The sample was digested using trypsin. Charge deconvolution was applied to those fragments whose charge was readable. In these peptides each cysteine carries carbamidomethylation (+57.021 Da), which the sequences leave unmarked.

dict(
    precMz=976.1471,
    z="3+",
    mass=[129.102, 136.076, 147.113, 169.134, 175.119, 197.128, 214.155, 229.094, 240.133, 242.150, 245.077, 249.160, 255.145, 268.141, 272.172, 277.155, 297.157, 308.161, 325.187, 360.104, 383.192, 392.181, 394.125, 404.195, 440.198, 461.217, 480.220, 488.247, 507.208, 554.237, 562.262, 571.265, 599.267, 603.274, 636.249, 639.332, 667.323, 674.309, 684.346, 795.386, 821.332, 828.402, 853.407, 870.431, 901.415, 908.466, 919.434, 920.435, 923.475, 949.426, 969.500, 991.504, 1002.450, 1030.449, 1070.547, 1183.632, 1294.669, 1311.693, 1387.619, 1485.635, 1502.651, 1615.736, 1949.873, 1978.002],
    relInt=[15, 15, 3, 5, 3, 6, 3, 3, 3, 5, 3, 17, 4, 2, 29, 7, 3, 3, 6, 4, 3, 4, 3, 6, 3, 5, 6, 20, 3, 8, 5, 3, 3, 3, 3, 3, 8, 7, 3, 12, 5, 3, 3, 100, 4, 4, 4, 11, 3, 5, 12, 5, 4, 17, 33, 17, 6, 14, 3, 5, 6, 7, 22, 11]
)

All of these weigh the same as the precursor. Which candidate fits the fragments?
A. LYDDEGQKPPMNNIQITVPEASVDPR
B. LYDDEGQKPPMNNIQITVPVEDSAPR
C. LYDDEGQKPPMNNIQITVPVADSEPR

C. Matched b and y ions: 16 for A, 17 for B and 19 for C.

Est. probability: 0.99
Marked peaks:
| m/z | ion |
|---|---|
| 175.12 | y1 |
| 272.17 | y2 |
| 488.25 | y4 |
| 603.27 | y5 |
| 674.31 | y6 |
| 870.43 | y8 |
| 969.50 | y9 |
| 1070.55 | y10 |
| 1183.63 | y11 |
| 1311.69 | y12 |
| 1978.00 | y18 |
| 277.16 | b2 |
| 392.18 | b3 |
| 507.21 | b4 |
| 636.25 | b5 |
| 821.33 | b7 |
| 949.43 | b8 |
| 1502.65 | b13 |
| 1615.74 | b14 |
| 255.15 | y2-NH3 |
| 853.41 | y8-NH3 |
| 1294.67 | y12-NH3 |
| 1485.64 | b13-NH3 |
| 920.44 | b16-NH3++ |
| 249.16 | a2 |
| 169.13 | int VP-CO |
| 197.13 | int VP |
| 214.16 | int IQ-CO |
| 229.09 | int NN |
| 242.15 | int IQ |
| 245.08 | int DE |
| 360.10 | int DDE |
| 383.19 | int PVAD |
| 394.13 | int YDD |
| 440.20 | int PPMN |
| 554.24 | int PPMNN |
| 599.27 | int PVADSE |
| 667.32 | int PPMNNI |
| 136.08 | imm. Y |